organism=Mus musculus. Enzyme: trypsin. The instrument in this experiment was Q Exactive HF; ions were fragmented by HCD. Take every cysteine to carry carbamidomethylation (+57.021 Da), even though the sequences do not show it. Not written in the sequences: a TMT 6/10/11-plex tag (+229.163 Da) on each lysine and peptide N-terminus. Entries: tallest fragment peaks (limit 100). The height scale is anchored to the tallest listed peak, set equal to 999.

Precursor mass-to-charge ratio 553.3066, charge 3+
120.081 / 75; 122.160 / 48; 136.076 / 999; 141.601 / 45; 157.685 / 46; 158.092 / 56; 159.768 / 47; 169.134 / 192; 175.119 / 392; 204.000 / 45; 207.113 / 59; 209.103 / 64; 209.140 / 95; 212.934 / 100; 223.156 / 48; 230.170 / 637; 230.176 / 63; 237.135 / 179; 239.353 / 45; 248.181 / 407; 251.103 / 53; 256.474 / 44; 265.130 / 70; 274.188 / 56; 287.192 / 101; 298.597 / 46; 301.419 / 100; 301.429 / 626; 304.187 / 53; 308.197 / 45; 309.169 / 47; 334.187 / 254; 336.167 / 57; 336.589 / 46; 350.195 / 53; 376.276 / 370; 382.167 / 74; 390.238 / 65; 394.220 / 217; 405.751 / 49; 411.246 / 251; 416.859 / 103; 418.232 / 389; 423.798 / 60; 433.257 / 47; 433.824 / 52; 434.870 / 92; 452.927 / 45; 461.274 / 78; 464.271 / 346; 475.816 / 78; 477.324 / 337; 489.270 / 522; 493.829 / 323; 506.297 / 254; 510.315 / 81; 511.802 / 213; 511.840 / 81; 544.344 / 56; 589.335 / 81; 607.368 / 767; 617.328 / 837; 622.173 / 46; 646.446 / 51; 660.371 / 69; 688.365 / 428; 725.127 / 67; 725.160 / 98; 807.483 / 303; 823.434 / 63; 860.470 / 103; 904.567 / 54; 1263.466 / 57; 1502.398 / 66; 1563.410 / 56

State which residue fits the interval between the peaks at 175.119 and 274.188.
The residue matching the gap of 99.069 is valine (V), residue mass 99.068.

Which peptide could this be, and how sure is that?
{"GMAQAYSLPVHVR": 0.99}

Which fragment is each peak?
- immonium Y, 136.076
- y1-NH3, 158.092
- y1, 175.119
- internal VH-CO, 209.140
- tag ion, 230.170
- internal VH, 237.135
- internal YS, 251.103
- y2, 274.188
- b1, 287.192
- y5(2+), 304.187
- internal PVH, 334.187
- a2, 390.238
- y3-NH3, 394.220
- y3, 411.246
- b2, 418.232
- internal PVHV, 433.257
- a3, 461.274
- b3, 489.270
- y4, 510.315
- a4, 589.335
- y5, 607.368
- b4, 617.328
- a5, 660.371
- b5, 688.365
- y7, 807.483

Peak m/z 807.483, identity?
The peak at m/z 807.483 is the ion y7, which here means the last 7 residues (SLPVHVR), charge 1+.

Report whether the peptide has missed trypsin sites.
None.

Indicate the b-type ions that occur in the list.
b1, b2, b3, b4 and b5.

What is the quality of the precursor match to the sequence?
Calculation gives m/z 553.3064, hence an error of +0.4 ppm.